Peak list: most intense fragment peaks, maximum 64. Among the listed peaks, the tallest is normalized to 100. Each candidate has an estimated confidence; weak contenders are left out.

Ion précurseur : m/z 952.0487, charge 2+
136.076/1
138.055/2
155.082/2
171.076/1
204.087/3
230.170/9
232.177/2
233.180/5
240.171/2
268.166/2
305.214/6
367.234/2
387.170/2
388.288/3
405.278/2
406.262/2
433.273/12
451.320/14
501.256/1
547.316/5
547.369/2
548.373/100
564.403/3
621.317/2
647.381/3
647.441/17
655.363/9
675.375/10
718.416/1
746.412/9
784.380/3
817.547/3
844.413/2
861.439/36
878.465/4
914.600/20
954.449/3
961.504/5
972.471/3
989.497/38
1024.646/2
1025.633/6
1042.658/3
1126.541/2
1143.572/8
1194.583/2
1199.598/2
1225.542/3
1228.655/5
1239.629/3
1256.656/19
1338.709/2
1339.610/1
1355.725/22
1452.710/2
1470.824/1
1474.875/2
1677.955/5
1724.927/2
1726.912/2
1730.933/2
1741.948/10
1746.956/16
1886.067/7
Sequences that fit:
1. (+304.21)-QNQADQPGIVPK(+304.21): very strong, 99%
Modifications: a TMTpro tag on the N-terminus and a TMTpro tag on K12
Theoretical neutral mass: 1902.0820 Da
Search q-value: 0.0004
Organism: Python bivittatus
Observed mass: 1902.083 Da
Stretches of unproven order: none
Assignments:
int(PG) 155.082
int(PGI) 268.166
tag ion 305.214
int(PGIV) 367.234
a1 405.278
b1 433.273
y1 451.320
b2 547.316
y2 548.373
a3 647.381
y3 647.441
b3 675.375
a4 718.416
b4 746.412
y5 817.547
b5-17 844.413
b5 861.439
y6 914.600
a6 961.504
b6-17 972.471
b6 989.497
y7-17 1025.633
y7 1042.658
b8-17 1126.541
b8 1143.572
a9 1228.655
b9-17 1239.629
b9 1256.656
b10-17 1338.709
b10 1355.725
y11 1470.824

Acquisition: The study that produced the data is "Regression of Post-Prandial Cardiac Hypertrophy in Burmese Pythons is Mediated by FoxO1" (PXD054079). Taxon: Python bivittatus. Sample details: material: heart ventricle tissue; mixed: pooled feeding timepoints (TMT multiplex). Proteins were digested with trypsin. Instrument: Q Exactive HF-X. Note that fragments of known charge are reported as if singly charged.